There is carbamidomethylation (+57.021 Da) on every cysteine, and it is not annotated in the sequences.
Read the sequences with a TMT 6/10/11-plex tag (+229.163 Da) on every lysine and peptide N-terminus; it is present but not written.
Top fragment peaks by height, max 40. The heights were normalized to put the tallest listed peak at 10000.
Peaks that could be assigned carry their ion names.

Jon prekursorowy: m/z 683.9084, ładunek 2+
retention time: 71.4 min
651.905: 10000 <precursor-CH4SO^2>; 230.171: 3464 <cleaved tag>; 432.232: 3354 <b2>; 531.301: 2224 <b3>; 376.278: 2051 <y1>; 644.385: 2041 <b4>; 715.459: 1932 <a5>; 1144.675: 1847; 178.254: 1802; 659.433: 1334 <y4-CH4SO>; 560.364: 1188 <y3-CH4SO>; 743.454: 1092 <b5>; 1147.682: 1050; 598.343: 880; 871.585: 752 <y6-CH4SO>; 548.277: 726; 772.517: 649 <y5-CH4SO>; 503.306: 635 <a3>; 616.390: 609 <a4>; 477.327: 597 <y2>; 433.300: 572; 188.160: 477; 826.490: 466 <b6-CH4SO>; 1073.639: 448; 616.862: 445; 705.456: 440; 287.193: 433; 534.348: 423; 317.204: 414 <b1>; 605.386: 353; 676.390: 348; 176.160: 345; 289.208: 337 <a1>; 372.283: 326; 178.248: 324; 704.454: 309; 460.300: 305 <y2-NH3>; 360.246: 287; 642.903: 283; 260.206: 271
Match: SDVIVM(ox)TK, probability 99%
Formula: C54[13C]8H109N11[15N]2O18S; Calculated mass: 1365.7943 Da; Explained intensity: 73%; Cleavages seen: 7 of 7; Protein's organism: Desulfitobacterium hafniense; Neutral mass: 1365.802 Da

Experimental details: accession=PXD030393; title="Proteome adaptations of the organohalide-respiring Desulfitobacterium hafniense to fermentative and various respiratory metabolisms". The specimen is from Desulfitobacterium hafniense DCB-2. Digestion enzyme: trypsin. Instrument: Orbitrap Fusion Lumos, HCD.